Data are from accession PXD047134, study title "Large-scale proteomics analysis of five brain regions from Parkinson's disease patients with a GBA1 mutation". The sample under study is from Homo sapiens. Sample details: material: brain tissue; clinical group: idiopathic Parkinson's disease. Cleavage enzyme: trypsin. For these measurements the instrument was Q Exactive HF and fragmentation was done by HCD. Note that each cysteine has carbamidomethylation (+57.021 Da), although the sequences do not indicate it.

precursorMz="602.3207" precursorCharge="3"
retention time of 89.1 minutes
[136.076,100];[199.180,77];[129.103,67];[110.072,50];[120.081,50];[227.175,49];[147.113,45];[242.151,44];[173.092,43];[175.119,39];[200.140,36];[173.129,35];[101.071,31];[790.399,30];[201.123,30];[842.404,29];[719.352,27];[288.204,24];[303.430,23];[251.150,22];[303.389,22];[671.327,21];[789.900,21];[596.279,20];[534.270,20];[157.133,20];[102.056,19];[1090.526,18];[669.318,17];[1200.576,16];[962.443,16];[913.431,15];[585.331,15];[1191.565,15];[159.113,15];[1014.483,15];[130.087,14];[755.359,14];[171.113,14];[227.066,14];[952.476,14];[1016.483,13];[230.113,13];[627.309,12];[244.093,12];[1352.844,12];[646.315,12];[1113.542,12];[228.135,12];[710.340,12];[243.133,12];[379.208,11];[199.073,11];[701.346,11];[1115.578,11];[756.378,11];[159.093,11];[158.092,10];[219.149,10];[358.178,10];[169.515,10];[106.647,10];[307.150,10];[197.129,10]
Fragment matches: 175.119: y_1 +R, 627.309: y_4 +EHW, 755.359: y_6 +GA, 842.404: y_7 +S, 913.431: y_8 +A, 1014.483: y_9 +T, 1113.542: y_10 +V, 1200.576: y_11 +S, 669.318: y_12(2+) +H, 789.900: y_15(2+) +LGA, 227.175: b_2 +LI, 158.092: y_1-17, 199.180: a_2, 242.151: int(LGA), 379.208: int(LGAH), 102.056: imm. E, 110.072: imm. H, 159.093: imm. W, 790.399: y_15(2+) isotope
Plausible peptides: {"LILGAHSVTASGAEHWR": "confident"}
Modified residues: none | Theoretical neutral mass: 1803.9380 Da | Precursor mass error: +1.2 ppm | Intensity explained: 34% | Taxon: Homo sapiens